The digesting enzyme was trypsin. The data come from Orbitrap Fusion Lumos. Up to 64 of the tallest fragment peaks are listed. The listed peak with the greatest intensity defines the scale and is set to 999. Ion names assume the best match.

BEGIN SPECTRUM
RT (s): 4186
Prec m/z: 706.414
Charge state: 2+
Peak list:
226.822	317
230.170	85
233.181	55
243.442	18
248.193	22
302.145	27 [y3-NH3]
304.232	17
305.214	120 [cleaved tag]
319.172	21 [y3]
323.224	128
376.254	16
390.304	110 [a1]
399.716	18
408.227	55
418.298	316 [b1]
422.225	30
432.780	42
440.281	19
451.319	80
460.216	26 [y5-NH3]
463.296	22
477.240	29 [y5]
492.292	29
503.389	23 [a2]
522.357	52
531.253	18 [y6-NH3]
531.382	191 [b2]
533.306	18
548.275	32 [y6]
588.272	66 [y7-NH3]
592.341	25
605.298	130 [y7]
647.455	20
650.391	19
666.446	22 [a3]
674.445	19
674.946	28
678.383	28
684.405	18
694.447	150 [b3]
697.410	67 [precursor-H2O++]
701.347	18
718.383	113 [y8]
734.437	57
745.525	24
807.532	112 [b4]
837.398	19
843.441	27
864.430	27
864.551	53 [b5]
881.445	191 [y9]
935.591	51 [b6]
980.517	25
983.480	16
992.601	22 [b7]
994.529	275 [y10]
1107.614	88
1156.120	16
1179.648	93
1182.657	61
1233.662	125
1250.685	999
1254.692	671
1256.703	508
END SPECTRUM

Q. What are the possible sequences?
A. [+304.2071]-LIYLGAGTSGR
Assignment confidence: 99%
Other contenders: none

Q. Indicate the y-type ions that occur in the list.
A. y3, y5, y6, y7, y8, y9 and y10.

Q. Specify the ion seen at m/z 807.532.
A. m/z: 807.532 | Ion: b4 | Description: the first 4 residues (LIYL), charge 1+